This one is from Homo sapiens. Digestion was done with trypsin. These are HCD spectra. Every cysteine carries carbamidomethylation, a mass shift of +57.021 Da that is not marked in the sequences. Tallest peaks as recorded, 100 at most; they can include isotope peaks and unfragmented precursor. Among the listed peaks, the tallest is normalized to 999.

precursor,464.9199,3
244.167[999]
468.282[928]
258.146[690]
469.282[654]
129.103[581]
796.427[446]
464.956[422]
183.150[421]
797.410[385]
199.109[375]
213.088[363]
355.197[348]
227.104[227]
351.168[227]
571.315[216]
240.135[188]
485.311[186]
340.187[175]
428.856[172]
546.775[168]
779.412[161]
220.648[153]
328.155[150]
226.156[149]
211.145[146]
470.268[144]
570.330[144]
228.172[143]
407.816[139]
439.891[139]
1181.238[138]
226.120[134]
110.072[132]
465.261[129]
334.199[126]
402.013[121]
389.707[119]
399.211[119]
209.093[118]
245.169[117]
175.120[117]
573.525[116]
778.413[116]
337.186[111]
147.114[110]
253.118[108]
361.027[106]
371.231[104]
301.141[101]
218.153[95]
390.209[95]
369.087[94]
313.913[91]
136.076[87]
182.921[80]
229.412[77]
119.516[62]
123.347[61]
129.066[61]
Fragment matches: 147.114 y1, 244.167 y2, 470.268 y4, 571.315 y5, 797.410 y7, 399.211 y7^2, 258.146 b2, 355.197 b3, 468.282 b4, 129.103 y1-H2O, 226.156 y2-H2O, 779.412 y7-H2O, 240.135 b2-H2O, 337.186 b3-H2O, 328.155 internal PET, 340.187 internal EPI, 245.169 y2 isotope
Peptide: KEPIQPETPQ[+0.9840]PK, 95%
Formula: C62H101N15O21 | Matched intensity: 44% | Cleavages seen: 8 of 11 | Source protein: DNA primase large subunit (PRIM2, P49643) | Taxon: Homo sapiens | Order not shown by the fragments: K1-E2, P6-E7, P9-Q10